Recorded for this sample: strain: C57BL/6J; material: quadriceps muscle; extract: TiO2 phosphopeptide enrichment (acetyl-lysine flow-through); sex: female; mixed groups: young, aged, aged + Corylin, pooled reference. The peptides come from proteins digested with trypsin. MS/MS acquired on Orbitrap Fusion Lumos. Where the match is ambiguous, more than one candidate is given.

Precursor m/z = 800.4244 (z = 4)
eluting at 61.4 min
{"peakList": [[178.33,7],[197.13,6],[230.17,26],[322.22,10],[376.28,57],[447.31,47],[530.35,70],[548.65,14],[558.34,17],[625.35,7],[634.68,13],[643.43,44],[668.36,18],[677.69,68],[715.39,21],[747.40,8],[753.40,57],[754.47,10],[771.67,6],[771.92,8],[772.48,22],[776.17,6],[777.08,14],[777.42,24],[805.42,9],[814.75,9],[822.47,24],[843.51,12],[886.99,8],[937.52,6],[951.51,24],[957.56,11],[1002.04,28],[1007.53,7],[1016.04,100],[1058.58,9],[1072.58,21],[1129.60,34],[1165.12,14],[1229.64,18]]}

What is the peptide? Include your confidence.
  [TMT6plex]-IK[TMT6plex]ELTERAEDEEEINAELT[Phospho]AK[TMT6plex] (confidence 0.99)

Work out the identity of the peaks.
y(1) +K[TMT6plex] = 376.28, y(2) +A = 447.31, b(10)++ = 822.47, b(10)+++ = 548.65, b(11)++ +E = 886.99, b(12)++ +E = 951.51, b(12)+++ = 634.68, b(13)++ +E = 1016.04, b(13)+++ = 677.69, b(14)++ +I = 1072.58, b(14)+++ = 715.39, b(15)++ +N = 1129.60, b(15)+++ = 753.40, b(16)++ +A = 1165.12, b(16)+++ = 777.08, b(17)++ +E = 1229.64, y(3)-H3PO4 = 530.35, y(4)-H3PO4 = 643.43, y(4)-H3PO4++ = 322.22, y(5)-H3PO4 = 772.48, y(6)-H3PO4 = 843.51, y(7)-H3PO4 = 957.56, b(13)-NH3++ = 1007.53, cleaved tag = 230.17, b(16)+++ 13C = 777.42